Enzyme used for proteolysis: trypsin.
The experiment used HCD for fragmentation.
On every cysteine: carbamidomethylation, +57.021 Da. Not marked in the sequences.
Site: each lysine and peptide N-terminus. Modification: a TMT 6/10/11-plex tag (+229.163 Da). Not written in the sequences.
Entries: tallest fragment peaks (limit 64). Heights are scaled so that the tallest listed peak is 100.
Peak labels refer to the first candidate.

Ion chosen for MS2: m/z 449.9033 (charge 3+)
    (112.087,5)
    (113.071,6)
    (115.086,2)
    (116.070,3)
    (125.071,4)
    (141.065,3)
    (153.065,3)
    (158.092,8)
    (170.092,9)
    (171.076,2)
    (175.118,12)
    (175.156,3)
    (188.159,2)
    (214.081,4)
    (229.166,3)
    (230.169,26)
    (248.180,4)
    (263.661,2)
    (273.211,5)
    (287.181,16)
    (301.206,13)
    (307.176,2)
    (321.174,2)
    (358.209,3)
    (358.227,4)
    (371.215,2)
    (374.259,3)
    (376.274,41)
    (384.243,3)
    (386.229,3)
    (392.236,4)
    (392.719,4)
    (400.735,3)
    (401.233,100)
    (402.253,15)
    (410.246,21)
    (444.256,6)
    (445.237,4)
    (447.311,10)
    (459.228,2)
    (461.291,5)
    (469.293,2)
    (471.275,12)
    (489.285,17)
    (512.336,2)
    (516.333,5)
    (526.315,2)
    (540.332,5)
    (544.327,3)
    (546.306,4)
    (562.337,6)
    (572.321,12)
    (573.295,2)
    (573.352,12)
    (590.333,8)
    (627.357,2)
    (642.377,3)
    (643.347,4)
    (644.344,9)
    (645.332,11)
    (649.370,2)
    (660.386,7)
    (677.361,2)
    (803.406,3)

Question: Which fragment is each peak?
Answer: y1 (376.274); intact tag (230.169); b3 (489.285); y4-H3PO4++ (287.181); b2 (402.253); b1 (301.206); b3-H2O (471.275); y4-H3PO4 (573.352); b4-H2O (572.321); y2 (447.311); b4 (590.333); y5-H3PO4 (660.386); a4 (562.337); a3 (461.291); y3-H3PO4 (516.333); a1 (273.211); b2-H2O (384.243); a2 (374.259); b7-H3PO4 (803.406); a5 (649.370); b5 (677.361)

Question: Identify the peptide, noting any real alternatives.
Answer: ATSTSGS[+79.9663]AK
Confidence in the match: 0.99

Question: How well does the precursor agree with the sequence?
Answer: The expected m/z is 449.9022, making the error +2.4 ppm.